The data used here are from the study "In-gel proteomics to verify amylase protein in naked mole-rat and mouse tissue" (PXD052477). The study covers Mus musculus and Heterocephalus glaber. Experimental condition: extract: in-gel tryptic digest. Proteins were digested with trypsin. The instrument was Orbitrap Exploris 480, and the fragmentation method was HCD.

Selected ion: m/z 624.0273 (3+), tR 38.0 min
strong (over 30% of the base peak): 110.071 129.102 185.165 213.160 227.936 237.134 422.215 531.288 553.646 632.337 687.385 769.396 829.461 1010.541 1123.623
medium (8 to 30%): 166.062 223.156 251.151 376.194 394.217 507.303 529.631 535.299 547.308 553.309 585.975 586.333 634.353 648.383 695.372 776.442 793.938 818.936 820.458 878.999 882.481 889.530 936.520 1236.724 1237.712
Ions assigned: y5 (531.29) | y6 (632.34) | y7 (769.40) | y8 (882.48) | y9 (1010.54) | y10 (1123.62) | y12 2+ (687.39) | y15 2+ (793.94) | y15 3+ (529.63) | y16 2+ (829.46) | y17 2+ (879.00) | y17 3+ (586.33) | b2 (213.16) | y7-H2O 2+ (376.19) | y10-H2O 2+ (553.31) | y16-H2O 2+ (820.46) | a2 (185.17) | HI-CO internal (223.16) | VH internal (237.13) | HI internal (251.15) | imm H (110.07)
Likeliest peptide: IVAGGVHILQLHTTSAPR
Confidence: 0.99
Not ruled out: none
Formula: C83H140N26O23
Calculated mass: 1869.0585 Da
Precursor mass error: +0.9 ppm
Matched intensity: 67%
Neutral mass: 1869.060 Da
Order taken from the database: G4-V6, H7-I8, T14-R18